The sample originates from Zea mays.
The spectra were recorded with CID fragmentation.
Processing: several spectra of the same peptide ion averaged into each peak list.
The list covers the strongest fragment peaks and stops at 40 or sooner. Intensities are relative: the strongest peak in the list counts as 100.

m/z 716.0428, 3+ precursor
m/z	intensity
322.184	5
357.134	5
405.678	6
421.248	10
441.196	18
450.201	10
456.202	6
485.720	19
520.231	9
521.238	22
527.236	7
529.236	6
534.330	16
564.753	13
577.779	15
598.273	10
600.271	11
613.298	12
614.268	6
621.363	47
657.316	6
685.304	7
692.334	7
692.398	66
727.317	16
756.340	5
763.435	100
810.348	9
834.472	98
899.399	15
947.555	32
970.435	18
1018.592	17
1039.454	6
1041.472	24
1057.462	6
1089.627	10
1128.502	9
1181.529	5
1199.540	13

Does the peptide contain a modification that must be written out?
No, nothing to report.

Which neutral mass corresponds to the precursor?
2145.107 Da, obtained as 3 × (m/z − 1.00728).

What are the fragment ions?
y2 (322.184), y3 (421.248), y4 (534.330), y5 (621.363), y6 (692.398), y7 (763.435), y8 (834.472), y9 (947.555), y10 (1018.592), y11 (1089.627), b7 (614.268), b8 (685.304), b9 (756.340), b12 (1057.462), b13 (1128.502), b14 (1199.540), b12-H2O (1039.454), b14-H2O (1181.529), a8 (657.316), PGSD internal (357.134), PGSDV internal (456.202), PGSDVA internal (527.236)

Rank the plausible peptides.
GTPGSDVAAETAAALAAASLVFR
Est. probability: 99%
Other candidates: -

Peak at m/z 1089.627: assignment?
Ion y11 is the peak at m/z 1089.627: the last 11 residues (AALAAASLVFR), charge 1+.